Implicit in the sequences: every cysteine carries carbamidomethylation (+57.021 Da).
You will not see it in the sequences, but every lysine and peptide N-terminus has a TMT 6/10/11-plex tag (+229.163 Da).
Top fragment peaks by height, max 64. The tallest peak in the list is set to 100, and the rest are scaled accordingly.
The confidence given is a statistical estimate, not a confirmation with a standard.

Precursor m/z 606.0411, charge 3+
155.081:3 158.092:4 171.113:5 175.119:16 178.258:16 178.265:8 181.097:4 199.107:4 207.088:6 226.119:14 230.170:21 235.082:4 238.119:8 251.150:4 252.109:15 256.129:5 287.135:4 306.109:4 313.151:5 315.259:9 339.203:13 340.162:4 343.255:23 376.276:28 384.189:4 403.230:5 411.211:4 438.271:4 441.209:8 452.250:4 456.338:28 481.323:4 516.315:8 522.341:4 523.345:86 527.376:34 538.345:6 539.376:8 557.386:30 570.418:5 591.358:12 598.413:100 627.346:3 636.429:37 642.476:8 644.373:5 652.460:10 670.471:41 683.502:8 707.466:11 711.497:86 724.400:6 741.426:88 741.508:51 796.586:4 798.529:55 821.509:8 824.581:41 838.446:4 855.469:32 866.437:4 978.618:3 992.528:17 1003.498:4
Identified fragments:
y1-NH3 158.09
y1 175.12
int PQ 226.12
tag ion 230.17
int LH 251.15
int HN 252.11
y2-NH3 287.14
a1 315.26
int PQL 339.20
int NPQ 340.16
b1 343.26
y3 403.23
int PQLV 438.27
b2 456.34
b7++ 481.32
y4 516.32
b3 527.38
b8++ 538.35
a4 570.42
b4 598.41
y5-NH3 627.35
y5 644.37
a5 683.50
b5 711.50
y6-NH3 724.40
y6 741.43
a6 796.59
b6 824.58
y7-NH3 838.45
y7 855.47
y8 992.53
Top hit: LLAALLHNPQLVER
Estimated confidence: high
Also possible: none found
PTMs: only the fixed ones | Chemical formula: C80[13C]4H143N22[15N]O21 | Calculated monoisotopic mass: 1815.0933 Da | Error: +4.5 ppm | Cleavages seen: 12 of 13 | Order not fixed by the main ion series: V12-E13
Probably mixed in: IITLAGPTNAIFK [z=3] - y1 376.28, y2 523.35, b3 557.39, y3 636.43, b4 670.47, y4 707.47, b5 741.51, b6 798.53, y5 821.51

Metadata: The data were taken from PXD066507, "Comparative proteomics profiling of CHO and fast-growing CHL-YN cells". This sample is of Cricetulus griseus origin. Conditions of this sample: tmt channels: CHO-K1-IgG cells, CHL-YN-IgG cells, lung tissue (triplicates); fraction: 23. Digestion was done with trypsin. How were the spectra acquired? On Orbitrap Fusion Lumos, using HCD.